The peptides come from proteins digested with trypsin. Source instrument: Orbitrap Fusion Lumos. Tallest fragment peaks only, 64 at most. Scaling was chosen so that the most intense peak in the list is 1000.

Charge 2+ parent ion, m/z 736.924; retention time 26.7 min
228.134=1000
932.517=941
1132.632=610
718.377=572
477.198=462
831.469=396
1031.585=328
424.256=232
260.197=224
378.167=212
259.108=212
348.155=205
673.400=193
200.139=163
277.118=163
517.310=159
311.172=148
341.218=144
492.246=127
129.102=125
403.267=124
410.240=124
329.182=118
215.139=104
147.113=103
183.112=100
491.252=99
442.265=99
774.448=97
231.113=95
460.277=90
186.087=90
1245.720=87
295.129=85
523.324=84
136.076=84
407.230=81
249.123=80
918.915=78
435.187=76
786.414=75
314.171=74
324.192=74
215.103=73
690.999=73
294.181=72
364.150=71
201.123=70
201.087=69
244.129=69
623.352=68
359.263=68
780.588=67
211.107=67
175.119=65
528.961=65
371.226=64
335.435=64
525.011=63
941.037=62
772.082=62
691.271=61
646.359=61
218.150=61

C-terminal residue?
Lysine, symbol K.

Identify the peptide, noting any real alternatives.
INITVTGTGVNK[Carbamidomethyl]AK
Reliability: high

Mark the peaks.
129.102 y1-18; 147.113 y1; 200.139 a2; 201.123 y2-17; 211.107 b2-17; 215.139 int IT; 218.150 y2; 228.134 b2; 311.172 int NIT-18; 324.192 b3-17; 329.182 int NIT; 341.218 b3; 403.267 y3; 407.230 y8-18^2; 424.256 b4-18; 442.265 b4; 517.310 y4; 523.324 b5-18; 673.400 y6; 774.448 y7; 831.469 y8; 932.517 y9; 1031.585 y10; 1132.632 y11; 1245.720 y12

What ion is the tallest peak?
The peak at m/z 228.134 is b2: the first 2 residues (IN), charge 1+.

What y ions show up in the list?
y1, y2, y3, y4, y6, y7, y8, y9, y10, y11 and y12.

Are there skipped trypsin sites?
No, none.